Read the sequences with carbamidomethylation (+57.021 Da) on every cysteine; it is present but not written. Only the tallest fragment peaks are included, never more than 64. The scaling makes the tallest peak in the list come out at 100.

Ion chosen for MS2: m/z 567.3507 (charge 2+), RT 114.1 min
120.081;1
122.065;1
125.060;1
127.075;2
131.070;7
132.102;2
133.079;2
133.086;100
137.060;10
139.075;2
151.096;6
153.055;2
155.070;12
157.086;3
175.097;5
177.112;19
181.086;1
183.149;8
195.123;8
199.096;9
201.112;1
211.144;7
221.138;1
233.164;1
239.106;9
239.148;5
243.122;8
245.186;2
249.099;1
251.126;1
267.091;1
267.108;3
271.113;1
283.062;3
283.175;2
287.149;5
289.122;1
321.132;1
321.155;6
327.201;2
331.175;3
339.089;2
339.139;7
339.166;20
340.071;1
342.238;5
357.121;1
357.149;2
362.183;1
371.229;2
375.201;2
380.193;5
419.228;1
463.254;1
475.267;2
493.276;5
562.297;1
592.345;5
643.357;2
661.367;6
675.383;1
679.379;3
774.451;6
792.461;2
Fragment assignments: 132.102 y1 +L; 245.186 y2 +L; 342.238 y3 +P; 267.108 b2 +EH; 380.193 b3 +L; 493.276 b4 +L; 592.345 b5 +V; 679.379 b6 +S; 792.461 b7 +I; 249.099 b2-H2O; 362.183 b3-H2O; 475.267 b4-H2O; 661.367 b6-H2O; 774.451 b7-H2O
First choice: EHLLVSIPLL
Confidence: 0.90
PTMs: none | Precursor error: +1.1 ppm | Explained intensity: 13% | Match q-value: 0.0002 | Protein: Exportin-2 (CSE1L, P55060) | Termini: one end was not made by the enzyme

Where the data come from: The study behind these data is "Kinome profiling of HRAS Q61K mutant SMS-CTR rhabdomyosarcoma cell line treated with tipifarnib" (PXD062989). This sample is of Homo sapiens origin. Sample details: strain: SMS-CTR; material: rhabdomyosarcoma cell line; genotype: HRAS Q61K mutant; extract: multiplexed kinase inhibitor bead enrichment. Proteins were digested with trypsin. Fragmentation was carried out by HCD, with Q Exactive HF as the instrument.